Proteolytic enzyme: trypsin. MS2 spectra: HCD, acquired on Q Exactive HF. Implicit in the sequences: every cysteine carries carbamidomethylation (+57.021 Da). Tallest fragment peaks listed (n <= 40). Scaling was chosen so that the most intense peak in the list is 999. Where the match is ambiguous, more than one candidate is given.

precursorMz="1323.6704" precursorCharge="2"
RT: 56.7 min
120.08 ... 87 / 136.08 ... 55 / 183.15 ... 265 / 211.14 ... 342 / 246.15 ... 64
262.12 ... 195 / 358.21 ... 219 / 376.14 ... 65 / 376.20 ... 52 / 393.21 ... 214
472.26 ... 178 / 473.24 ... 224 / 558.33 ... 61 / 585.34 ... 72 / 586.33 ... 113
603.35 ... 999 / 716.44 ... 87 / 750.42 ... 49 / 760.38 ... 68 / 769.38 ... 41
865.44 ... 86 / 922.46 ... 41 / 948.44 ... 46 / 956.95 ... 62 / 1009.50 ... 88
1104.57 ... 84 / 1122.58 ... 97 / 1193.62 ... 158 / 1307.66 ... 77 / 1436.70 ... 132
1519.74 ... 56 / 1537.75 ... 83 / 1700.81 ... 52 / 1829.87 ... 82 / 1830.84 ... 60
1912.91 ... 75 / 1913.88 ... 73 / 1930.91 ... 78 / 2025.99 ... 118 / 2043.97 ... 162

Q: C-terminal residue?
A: Leucine or isoleucine [L/I].

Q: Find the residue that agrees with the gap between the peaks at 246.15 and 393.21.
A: The match is phenylalanine (F): gap 147.06, residue mass 147.07.

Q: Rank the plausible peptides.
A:
1. AILDSIHDGSLANETYETLPIFNL (0.99)

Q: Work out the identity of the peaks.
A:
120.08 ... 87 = Imm-F / 136.08 ... 55 = Imm-Y / 183.15 ... 265 = int(LP-28) / 211.14 ... 342 = int(LP) / 246.15 ... 64 = y2
262.12 ... 195 = int(FN) / 358.21 ... 219 = int(PIF) / 376.14 ... 65 = unknown / 376.20 ... 52 = unknown / 393.21 ... 214 = y3
472.26 ... 178 = int(PIFN) / 473.24 ... 224 = unknown / 558.33 ... 61 = unknown / 585.34 ... 72 = unknown / 586.33 ... 113 = y5-17
603.35 ... 999 = y5 / 716.44 ... 87 = y6 / 750.42 ... 49 = b7 / 760.38 ... 68 = b15-18^2 / 769.38 ... 41 = b15^2
865.44 ... 86 = b8 / 922.46 ... 41 = b9 / 948.44 ... 46 = unknown / 956.95 ... 62 = b18-18^2 / 1009.50 ... 88 = b10
1104.57 ... 84 = b11-18 / 1122.58 ... 97 = b11 / 1193.62 ... 158 = b12 / 1307.66 ... 77 = b13 / 1436.70 ... 132 = b14
1519.74 ... 56 = b15-18 / 1537.75 ... 83 = b15 / 1700.81 ... 52 = b16 / 1829.87 ... 82 = b17 / 1830.84 ... 60 = unknown
1912.91 ... 75 = b18-18 / 1913.88 ... 73 = b18-17 / 1930.91 ... 78 = b18 / 2025.99 ... 118 = b19-18 / 2043.97 ... 162 = b19

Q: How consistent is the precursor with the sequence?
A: +1.4 ppm, based on a calculated m/z of 1323.6685.

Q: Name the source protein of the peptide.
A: Phosphoenolpyruvate carboxykinase (ATP) (PCK1, P10963), residues 465 to 488.

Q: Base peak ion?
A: m/z 603.35 represents y5, namely the last 5 residues (PIFNL), charge 1+.

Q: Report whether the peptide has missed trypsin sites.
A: None were missed.